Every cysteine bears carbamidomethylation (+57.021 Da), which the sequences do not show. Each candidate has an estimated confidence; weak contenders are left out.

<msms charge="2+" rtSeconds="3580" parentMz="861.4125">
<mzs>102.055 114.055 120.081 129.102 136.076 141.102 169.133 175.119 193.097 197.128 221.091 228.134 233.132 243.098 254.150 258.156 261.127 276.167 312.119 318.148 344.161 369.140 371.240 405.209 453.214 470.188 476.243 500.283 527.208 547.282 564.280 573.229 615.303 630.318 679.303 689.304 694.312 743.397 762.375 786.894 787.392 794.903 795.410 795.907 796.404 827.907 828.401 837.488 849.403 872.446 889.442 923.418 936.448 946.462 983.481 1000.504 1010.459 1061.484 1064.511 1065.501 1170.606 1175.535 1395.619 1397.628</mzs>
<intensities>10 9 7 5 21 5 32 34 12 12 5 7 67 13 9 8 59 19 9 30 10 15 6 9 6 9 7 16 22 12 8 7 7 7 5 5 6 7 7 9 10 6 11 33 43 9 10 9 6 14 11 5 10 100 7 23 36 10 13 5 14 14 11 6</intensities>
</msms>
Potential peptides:
1. (ac)-AESGTGIQELM(ox)AAETR, 90%
Calculated monoisotopic mass: 1720.7938 Da | Backbone bonds with an ion: 10 of 15 | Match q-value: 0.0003 | Protein match: Uncharacterized protein (PTTT1_LOCUS44206, A0A8J9SF91) | Protein positions: 2-17 | Species: Phaeodactylum tricornutum | Observed mass: 1720.810 Da | Order taken from the database: S3-I7, E9-L10
Peak annotations: y1+ = 175.119 | y9-CH4SO+ = 1000.504 | b6-H2O+ = 527.208 | y2+ = 276.167 | b4-H2O+ = 369.140 | b11+ = 1175.535 | y8-CH4SO+ = 872.446 | y11-CH4SO+ = 1170.606 | y9+ = 1064.511 | b2+ = 243.098 | y5+ = 547.282 | imm. E = 102.055 | y8+ = 936.448 | b3-H2O+ = 312.119 | b5-H2O+ = 470.188 | y3+ = 405.209 | b1+ = 114.055 | y2-H2O+ = 258.156 | y6-CH4SO+ = 630.318 | y4+ = 476.243 | y6+ = 694.312

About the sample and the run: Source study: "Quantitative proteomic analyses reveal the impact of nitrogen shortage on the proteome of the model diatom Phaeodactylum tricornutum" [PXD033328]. Organism(s): Phaeodactylum tricornutum. Sample conditions: strain: Pt1 CCMP2561; material: cells; time: 7 days. Peptides were produced with trypsin as the protease. These are HCD spectra acquired on Q Exactive HF.